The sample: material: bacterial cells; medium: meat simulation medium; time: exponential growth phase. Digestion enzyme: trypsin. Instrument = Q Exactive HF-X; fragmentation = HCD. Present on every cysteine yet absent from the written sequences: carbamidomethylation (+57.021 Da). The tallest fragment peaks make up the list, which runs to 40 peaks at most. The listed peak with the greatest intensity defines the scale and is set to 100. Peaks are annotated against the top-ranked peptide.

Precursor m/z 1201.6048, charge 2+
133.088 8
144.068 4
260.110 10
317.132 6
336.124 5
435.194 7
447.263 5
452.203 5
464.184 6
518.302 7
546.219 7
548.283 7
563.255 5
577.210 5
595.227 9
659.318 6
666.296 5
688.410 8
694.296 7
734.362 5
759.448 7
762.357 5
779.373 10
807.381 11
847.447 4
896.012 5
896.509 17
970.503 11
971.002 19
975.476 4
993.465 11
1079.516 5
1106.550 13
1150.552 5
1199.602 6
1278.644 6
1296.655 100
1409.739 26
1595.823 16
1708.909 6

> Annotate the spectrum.
260.110 -> b2; 317.132 -> b3; 336.124 -> internal GYD; 435.194 -> internal GYDV; 447.263 -> y4; 464.184 -> internal QGYD; 518.302 -> y5; 595.227 -> b5; 688.410 -> y7; 694.296 -> b6; 759.448 -> y8; 807.381 -> b7; 896.509 -> y9; 993.465 -> b8; 1106.550 -> b9; 1199.602 -> y12; 1278.644 -> y13-H2O; 1296.655 -> y13; 1409.739 -> y14; 1595.823 -> y15; 1708.909 -> y16

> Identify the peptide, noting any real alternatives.
MQGYDVLWLPGMDHAGIATQAK
Confidence in the match: 99%

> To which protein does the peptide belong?
Valine--tRNA ligase (valS, A0A291C1F8, Brochothrix thermosphacta), residues 75 to 96.

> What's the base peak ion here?
Peak at m/z 1296.655, assigned y13: the last 13 residues (PGMDHAGIATQAK), charge 1+.

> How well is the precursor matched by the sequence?
The mass error is +16.3 ppm, as the calculated m/z is 1201.5852.